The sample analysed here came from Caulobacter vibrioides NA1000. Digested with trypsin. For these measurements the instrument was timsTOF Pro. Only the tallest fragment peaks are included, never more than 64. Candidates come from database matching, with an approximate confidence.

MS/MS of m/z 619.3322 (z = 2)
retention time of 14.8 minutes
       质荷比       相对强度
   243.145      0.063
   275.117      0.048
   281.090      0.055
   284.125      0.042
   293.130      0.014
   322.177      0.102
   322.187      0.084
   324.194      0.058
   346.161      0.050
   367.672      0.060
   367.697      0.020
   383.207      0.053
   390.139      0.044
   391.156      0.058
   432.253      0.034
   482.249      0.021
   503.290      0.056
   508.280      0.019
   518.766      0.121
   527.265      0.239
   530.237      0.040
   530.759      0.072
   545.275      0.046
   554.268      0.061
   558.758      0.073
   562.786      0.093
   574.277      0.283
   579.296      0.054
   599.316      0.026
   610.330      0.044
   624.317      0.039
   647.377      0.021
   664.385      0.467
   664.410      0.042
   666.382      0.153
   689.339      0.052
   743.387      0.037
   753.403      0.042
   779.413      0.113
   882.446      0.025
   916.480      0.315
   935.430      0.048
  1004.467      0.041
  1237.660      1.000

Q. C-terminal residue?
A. Arginine, written R.

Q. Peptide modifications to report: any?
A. Negative.

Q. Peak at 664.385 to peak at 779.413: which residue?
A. A residue mass of 115.027, that of aspartate (D), matches the observed gap of 115.028.

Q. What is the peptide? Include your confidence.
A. LAHHDPLAHAR
Estimated probability: 99%

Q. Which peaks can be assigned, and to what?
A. 664.385 is y6, 916.480 is y8, 574.277 is b5, 527.265 is y9²⁺, 518.766 is y9-NH3²⁺, 779.413 is y7, 562.786 is y10²⁺, 322.187 is b3, 554.268 is y10-NH3²⁺, 346.161 is int(AHH), 610.330 is prec-H2O²⁺